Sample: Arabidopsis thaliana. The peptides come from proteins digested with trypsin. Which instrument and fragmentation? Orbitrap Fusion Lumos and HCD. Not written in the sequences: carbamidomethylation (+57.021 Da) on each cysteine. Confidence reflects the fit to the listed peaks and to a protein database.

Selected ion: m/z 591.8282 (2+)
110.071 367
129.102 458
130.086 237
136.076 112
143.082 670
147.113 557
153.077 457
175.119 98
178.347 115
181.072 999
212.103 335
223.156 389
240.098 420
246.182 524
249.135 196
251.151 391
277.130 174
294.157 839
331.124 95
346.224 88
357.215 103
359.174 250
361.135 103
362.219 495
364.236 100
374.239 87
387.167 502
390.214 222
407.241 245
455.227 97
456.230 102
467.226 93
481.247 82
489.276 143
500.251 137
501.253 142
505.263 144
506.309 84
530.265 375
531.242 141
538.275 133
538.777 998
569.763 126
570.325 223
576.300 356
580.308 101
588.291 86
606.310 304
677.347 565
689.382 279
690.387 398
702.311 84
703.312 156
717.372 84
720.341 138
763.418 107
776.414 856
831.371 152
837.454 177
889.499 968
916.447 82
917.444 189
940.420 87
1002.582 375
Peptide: (+43.01)-HIIVATGSDVK (prob. 90%)
Mods: carbamylation on the N-terminus
Molecular formula: C51H87N15O17
Monoisotopic mass: 1181.6404 Da
Bonds covered: 8 of 10
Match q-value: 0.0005
Residues whose order the peaks leave open: G7-D9
Ions assigned:
147.113: y1
246.182: y2
505.263: y5
606.310: y6
677.347: y7
776.414: y8
889.499: y9
1002.582: y10
181.072: b1
294.157: b2
407.241: b3
506.309: b4
129.102: y1-H2O
130.086: y1-NH3
153.077: a1
361.135: internal TGSD
110.071: H immonium